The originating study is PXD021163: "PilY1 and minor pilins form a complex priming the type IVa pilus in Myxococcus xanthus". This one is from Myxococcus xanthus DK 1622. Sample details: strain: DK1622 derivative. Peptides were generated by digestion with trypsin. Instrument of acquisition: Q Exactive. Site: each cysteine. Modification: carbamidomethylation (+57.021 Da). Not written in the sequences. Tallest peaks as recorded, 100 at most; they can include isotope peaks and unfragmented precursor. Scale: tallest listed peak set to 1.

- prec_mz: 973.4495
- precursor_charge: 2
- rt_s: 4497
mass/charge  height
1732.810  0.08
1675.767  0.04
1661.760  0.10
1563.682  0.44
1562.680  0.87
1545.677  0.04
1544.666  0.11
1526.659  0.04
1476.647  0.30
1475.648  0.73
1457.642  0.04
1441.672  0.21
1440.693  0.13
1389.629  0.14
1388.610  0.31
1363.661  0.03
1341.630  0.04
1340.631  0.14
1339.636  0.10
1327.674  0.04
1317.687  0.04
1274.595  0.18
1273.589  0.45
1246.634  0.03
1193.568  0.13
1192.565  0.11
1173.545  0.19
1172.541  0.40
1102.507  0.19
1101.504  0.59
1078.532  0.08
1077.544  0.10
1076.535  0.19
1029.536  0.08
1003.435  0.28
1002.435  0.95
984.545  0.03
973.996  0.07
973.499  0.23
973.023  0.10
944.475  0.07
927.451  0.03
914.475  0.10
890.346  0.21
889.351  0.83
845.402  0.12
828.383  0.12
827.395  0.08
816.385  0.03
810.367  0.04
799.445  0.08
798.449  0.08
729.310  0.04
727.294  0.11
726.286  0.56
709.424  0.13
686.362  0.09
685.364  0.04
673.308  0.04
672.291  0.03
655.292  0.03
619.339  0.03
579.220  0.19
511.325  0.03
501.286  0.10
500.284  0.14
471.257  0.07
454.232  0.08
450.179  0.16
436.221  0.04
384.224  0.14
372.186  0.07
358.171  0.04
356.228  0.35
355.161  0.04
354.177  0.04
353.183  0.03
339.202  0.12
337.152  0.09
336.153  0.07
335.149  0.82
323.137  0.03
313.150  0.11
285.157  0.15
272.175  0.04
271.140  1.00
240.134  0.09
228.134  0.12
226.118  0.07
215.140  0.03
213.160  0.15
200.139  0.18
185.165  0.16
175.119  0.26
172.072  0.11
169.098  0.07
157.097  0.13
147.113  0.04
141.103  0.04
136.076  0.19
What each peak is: 136.076 is immonium Y, 157.097 is b2, 172.072 is int(GN), 175.119 is y1, 185.165 is int(VL-28), 200.139 is int(NL-28), 213.160 is int(VL), 228.134 is int(NL), 271.140 is b3, 285.157 is int(GNL), 335.149 is y2, 336.153 is y2 iso1, 356.228 is a4, 372.186 is int(GNLS), 384.224 is b4, 450.179 is y3, 454.232 is b5-17, 471.257 is b5, 579.220 is y4, 726.286 is y5, 727.294 is y5 iso1, 827.395 is b9-18, 845.402 is b9, 889.351 is y6, 890.346 is y6 iso1, 927.451 is b10-17, 944.475 is b10, 1002.435 is y7, 1003.435 is y7 iso1, 1101.504 is y8, 1102.507 is y8 iso1, 1172.541 is y9, 1173.545 is y9 iso1, 1273.589 is y10, 1274.595 is y10 iso1, 1388.610 is y11, 1457.642 is y12-18, 1475.648 is y12, 1476.647 is y12 iso1, 1544.666 is y13-18, 1545.677 is y13-18 iso1, 1562.680 is y13, 1563.682 is y13 iso1, 1675.767 is y14
Best hit: VGNLSSDTAVLYFEDCR
ID confidence: 0.99
Calculated monoisotopic mass: 1944.8887 Da | Precursor mass error: -2.2 ppm | Cleavages seen: 15 of 16 | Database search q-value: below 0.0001 | Protein: Acyl-CoA dehydrogenase (MXAN_2969, Q1D845) | Protein positions: 202-218 | Protein's organism: Myxococcus xanthus